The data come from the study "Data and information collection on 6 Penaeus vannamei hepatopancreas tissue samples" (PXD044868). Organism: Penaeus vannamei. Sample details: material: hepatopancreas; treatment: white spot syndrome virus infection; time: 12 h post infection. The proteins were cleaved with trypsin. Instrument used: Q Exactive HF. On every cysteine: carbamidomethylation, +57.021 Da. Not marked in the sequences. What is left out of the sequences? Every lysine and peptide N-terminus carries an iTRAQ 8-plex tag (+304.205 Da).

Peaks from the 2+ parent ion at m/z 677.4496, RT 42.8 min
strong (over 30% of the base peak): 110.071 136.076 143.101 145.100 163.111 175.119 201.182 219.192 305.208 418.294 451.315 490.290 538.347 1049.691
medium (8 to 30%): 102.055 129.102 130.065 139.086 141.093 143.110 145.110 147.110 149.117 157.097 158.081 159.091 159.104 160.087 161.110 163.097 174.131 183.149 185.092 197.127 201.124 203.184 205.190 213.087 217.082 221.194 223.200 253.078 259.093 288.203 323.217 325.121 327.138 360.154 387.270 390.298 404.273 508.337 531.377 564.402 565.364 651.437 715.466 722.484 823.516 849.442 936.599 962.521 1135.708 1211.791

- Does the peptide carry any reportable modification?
  No, none.

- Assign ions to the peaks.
  whole tag (305.208) | a1 (390.298) | b1 (418.294) | y1 (451.315) | y2 (508.337) | b2 (531.377) | b4-18 (715.466) | y5 (823.516) | y6 (936.599)

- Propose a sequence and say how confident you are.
  LLTTIGK - probable

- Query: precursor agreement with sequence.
  Taking 677.4499 as the calculated m/z, the error equals -0.5 ppm.